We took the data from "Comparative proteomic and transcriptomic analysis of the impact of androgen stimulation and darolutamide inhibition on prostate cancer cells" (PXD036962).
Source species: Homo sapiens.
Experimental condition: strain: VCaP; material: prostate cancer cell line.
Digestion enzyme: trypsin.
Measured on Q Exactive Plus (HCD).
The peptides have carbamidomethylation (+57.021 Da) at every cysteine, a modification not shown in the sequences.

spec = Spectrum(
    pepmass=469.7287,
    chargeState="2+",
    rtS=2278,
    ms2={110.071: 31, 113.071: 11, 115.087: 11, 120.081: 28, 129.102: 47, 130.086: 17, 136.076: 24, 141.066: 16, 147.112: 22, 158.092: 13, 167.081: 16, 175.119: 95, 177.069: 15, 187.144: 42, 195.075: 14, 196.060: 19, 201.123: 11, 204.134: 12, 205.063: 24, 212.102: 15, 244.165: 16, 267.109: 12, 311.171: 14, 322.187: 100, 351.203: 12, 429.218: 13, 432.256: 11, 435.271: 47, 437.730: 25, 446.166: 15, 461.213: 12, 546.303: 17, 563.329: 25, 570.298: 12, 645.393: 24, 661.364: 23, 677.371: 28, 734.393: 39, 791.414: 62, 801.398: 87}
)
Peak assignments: 175.119 [y1+] | 322.187 [y2+] | 435.271 [y3+] | 563.329 [y4+] | 677.371 [y5+] | 734.393 [y6+] | 791.414 [y7+] | 205.063 [b2+] | 158.092 [y1-NH3+] | 546.303 [y4-NH3+] | 141.066 [b2-CH4SO+] | 177.069 [a2+] | 437.730 [prec-CH4SO++] | 461.213 [prec-NH3++] | 120.081 [F immonium]
Top hit: M(ox)GGNQLFR (very high, 99%)
Modifications: oxidation on M1
Molecular formula: C39H63N13O12S
Backbone bonds with an ion: 7 of 7
Taxon: Homo sapiens
Stretches of unproven order: none